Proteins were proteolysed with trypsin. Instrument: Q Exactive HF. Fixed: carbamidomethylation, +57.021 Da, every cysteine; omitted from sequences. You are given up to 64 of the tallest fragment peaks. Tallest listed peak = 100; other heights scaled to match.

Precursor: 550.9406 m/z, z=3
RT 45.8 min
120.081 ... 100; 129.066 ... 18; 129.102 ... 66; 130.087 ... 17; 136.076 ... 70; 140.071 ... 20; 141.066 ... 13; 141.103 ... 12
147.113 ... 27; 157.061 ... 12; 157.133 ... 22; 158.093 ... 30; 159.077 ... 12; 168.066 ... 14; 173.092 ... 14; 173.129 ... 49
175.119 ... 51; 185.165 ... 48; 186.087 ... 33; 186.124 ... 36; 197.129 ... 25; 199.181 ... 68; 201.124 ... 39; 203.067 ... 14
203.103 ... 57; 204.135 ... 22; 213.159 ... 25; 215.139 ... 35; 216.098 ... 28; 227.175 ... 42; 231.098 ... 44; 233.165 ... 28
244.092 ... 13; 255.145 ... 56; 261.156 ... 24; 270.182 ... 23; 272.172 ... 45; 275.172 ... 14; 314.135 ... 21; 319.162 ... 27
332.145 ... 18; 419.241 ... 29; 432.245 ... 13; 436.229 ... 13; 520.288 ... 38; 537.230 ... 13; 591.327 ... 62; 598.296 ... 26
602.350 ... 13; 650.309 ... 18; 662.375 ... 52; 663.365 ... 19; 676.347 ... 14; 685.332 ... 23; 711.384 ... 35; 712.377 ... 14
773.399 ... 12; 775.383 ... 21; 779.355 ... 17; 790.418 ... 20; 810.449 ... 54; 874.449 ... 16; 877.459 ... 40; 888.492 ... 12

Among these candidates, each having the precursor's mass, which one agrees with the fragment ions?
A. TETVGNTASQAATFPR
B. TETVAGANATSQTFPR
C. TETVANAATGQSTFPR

A fits best. Matched fragment ions of the b and y series: 10 for A, 7 for B and 7 for C.

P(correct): 99%
Fragment ions: [(120.08, "Imm-F"), (158.09, "y1-17"), (175.12, "y1"), (203.10, "a2"), (231.10, "b2"), (255.15, "y2-17"), (272.17, "y2"), (314.14, "b3-18"), (332.15, "b3"), (419.24, "y3"), (520.29, "y4"), (591.33, "y5"), (773.40, "y7-17"), (775.38, "y15^2"), (790.42, "y7"), (877.46, "y8")]